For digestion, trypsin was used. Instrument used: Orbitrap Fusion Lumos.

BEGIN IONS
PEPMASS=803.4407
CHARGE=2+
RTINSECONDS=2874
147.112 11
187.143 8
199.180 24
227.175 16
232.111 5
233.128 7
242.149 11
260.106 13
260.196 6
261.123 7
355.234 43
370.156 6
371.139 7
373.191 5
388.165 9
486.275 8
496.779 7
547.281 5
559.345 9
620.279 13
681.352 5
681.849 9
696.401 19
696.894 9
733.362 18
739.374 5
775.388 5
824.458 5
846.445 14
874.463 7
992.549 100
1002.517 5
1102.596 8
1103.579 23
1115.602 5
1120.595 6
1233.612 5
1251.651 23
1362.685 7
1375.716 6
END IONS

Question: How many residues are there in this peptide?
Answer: 14 residues.

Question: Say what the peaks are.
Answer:
y1 +K 147.112
y2 +I 260.196
y5 +GEI 559.345
y6 +H 696.401
y7 +Q 824.458
y9 +PA 992.549
y9^2 496.779
y11 +MQ 1251.651
b2 +LL 227.175
b3 +Q 355.234
b4 +M 486.275
b11 1233.612
y10-H2O 1102.596
y10-NH3 1103.579
y12-NH3 1362.685
y12-H2O^2 681.352
y12-NH3^2 681.849
a2 199.180
int(QM-CO) 232.111
int(LQ) 242.149
int(QM) 260.106
int(LQM) 373.191
int(QMQ) 388.165
int(PAQHGE) 620.279

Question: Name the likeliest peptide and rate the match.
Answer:
* LLQMQPAQHGEIIK (99%)
Apparently also in the isolation window: TKPYIQVDIGGGQTK/2 at m/z 802.93, with y6 547.281, y8 775.388, y9 874.463, y10 1002.517, b10 1115.602, y13 1375.716